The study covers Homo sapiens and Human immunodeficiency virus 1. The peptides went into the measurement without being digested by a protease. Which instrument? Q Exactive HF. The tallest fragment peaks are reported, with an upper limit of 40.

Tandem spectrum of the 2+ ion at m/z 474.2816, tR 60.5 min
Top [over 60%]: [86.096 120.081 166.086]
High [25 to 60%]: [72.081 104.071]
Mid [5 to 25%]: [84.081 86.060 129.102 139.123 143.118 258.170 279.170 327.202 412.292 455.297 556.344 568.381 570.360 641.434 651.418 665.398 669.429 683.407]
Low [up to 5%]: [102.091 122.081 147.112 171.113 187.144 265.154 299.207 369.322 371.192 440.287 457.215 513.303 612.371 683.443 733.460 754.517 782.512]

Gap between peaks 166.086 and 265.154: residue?
A residue mass of 99.068, that of valine (V), matches the observed gap of 99.068.

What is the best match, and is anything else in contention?
- GIKLPSSVF (0.99)

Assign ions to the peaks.
166.086 = y1, 86.096 = immonium L/I, 120.081 = immonium F, 72.081 = immonium V, 143.118 = a2, 84.081 = immonium K-NH3, 683.407 = b7, 412.292 = b4, 665.398 = b7-H2O, 265.154 = y2, 171.113 = b2, 371.192 = int PSSV, 299.207 = b3

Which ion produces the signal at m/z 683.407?
The signal at m/z 683.407 is annotated b7: the first 7 residues (GIKLPSS), charge 1+.

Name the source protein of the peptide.
Protein LTV1 homolog (LTV1, Q96GA3, Homo sapiens), residues 106 to 114.